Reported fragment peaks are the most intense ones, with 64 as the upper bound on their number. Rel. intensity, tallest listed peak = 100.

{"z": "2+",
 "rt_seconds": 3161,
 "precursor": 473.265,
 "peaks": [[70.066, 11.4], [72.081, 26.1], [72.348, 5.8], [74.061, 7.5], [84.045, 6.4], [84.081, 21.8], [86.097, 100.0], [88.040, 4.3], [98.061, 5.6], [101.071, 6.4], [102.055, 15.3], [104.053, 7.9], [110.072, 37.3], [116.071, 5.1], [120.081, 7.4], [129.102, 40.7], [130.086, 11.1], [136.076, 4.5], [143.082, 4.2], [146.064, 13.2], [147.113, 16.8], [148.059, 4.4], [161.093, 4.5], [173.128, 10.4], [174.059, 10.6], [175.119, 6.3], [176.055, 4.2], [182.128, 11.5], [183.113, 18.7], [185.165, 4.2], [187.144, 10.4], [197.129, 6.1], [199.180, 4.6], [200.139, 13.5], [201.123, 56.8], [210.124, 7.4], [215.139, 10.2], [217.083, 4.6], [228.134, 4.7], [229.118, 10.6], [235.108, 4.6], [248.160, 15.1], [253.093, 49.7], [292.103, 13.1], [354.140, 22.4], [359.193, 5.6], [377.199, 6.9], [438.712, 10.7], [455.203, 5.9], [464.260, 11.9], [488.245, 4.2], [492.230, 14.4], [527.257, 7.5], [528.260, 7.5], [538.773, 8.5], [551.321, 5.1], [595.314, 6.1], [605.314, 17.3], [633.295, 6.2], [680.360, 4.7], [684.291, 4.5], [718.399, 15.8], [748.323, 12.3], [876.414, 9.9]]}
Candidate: QVLLDETK
Conf.: 99%
Lower-ranked matches: -
Molecular formula: C41H72N10O15 | Calculated monoisotopic mass: 944.5179 Da | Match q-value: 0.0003 | Measured neutral mass: 944.515 Da
Marked peaks: immonium V = 72.081, immonium T = 74.061, immonium E-H2O = 84.045, immonium K-NH3 = 84.081, immonium L/I = 86.097, immonium D = 88.040, a1 = 101.071, immonium E = 102.055, y1-H2O = 129.102, y1-NH3 = 130.086, y1 = 147.113, a2 = 200.139, b2-H2O = 210.124, b2 = 228.134, y2 = 248.160, y3-H2O = 359.193, y3 = 377.199, precursor-H2O²⁺ = 464.260, y4 = 492.230, b5-H2O = 551.321, y5 = 605.314, b6-H2O = 680.360, y6 = 718.399

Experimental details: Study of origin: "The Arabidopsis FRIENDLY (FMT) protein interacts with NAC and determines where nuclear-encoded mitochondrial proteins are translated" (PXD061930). The sample originates from Arabidopsis thaliana. The study asks which proteins are near the Arabidopsis FRIENDLY (FMT) protein during translation, using TurboID proximity labelling. Seedlings expressing Turbo-FMT or the Turbo-YFP control were labelled with biotin, with or without prior cycloheximide to block translation. Biotinylated proteins were purified and identified by LC-MS/MS. Experimental condition: material: seedlings; time: 8 days growth, 6 h biotin labelling; medium: liquid medium; extract: streptavidin-purified biotinylated proteins, on-bead trypsin digest. Proteolysis: trypsin. Instrument for these spectra: Q Exactive Plus.